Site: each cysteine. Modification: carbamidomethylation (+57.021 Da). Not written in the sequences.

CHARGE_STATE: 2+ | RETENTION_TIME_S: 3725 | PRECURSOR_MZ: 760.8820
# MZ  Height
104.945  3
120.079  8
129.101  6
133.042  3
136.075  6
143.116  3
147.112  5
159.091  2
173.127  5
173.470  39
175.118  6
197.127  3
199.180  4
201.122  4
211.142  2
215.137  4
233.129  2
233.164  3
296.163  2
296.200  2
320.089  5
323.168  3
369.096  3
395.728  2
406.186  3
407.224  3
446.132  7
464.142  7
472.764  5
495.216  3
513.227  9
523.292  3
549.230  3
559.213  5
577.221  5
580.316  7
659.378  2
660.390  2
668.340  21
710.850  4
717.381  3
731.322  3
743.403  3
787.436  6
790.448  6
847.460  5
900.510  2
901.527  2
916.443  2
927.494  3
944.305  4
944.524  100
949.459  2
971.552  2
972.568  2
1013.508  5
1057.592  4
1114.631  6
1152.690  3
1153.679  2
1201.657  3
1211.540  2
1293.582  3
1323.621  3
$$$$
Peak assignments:
mz,ion
175.118,y1
523.292,y5
580.316,y6
790.448,y8
395.728,y8++
847.460,y9
944.524,y10
472.764,y10++
1057.592,y11
1114.631,y12
1201.657,y13
320.089,b3
464.142,b5
577.221,b6
927.494,y10-NH3
446.132,b5-H2O
513.227,b6-CH4SO
559.213,b6-H2O
549.230,a6
211.142,LP internal
Interpretation: DGM[Oxidation]SGLPGPIGPPGPR
Match confidence: confident
Modified residues: oxidation on M3; Monoisotopic mass: 1519.7453 Da; Error: +2.7 ppm; Intensity explained: 49%; Precursor neutral mass: 1519.749 Da; Order not shown by the fragments: D1-M3, P9-I10, P12-P15

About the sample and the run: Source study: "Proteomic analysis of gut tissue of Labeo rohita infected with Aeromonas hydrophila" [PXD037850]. Sampled organism(s): Labeo rohita. The sample: material: intestine tissue; treatment: vehicle (PBS injection); time: 48 hours post infection. The digest was prepared with trypsin. Spectra from Orbitrap Fusion, fragmentation method HCD.